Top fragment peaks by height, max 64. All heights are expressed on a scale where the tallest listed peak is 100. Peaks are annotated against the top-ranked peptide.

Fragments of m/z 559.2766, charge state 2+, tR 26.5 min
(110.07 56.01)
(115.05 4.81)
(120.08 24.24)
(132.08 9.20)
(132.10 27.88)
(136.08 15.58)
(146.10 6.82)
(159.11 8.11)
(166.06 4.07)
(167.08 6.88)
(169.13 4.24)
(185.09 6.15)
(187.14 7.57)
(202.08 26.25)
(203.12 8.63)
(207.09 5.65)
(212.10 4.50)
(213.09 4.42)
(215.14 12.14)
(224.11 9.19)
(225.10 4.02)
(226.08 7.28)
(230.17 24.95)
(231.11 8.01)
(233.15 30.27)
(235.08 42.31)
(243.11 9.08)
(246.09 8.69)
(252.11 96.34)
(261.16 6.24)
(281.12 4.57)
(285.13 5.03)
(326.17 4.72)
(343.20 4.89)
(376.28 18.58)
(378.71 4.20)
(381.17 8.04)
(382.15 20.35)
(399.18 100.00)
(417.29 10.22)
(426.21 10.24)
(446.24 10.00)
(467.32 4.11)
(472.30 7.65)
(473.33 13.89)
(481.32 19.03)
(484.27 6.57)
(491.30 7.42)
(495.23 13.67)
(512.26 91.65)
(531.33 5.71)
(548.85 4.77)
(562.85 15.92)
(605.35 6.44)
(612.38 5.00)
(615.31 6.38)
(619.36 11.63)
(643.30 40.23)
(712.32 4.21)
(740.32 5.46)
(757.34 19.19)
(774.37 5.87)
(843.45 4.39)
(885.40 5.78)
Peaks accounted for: 132.10 = y1, 233.15 = y2, 252.11 = b2, 399.18 = b3, 512.26 = b4, 643.30 = b5, 757.34 = b6, 885.40 = b7, 215.14 = y2-H2O, 343.20 = y3-H2O, 235.08 = b2-NH3, 381.17 = b3-H2O, 382.15 = b3-NH3, 495.23 = b4-NH3, 740.32 = b6-NH3, 224.11 = a2, 484.27 = a4, 615.31 = a5, 243.11 = internal NQ, 246.09 = internal MN, 261.16 = internal FL, 285.13 = internal HF, 110.07 = H immonium, 120.08 = F immonium
Putative peptide: NHFLMNQTL
Reliability: very strong
Molecular formula: C49H76N14O14S
Explained intensity: 65%
Backbone bonds with an ion: 7 of 8
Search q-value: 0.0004
Protein: Outer membrane protein assembly factor BamA (bamA, A0A411DNP8)
Location: 836-844
Neutral mass: 1116.539 Da
Order not fixed by the main ion series: N1-H2

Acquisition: Taxonomy: Chryseobacterium sp. P567. Sample details: strain: WX1; material: cells; time: 24 h; medium: doxycycline degradation medium. Proteolytic enzyme: trypsin. Instrument: Orbitrap Exploris 480 (fragmentation by HCD).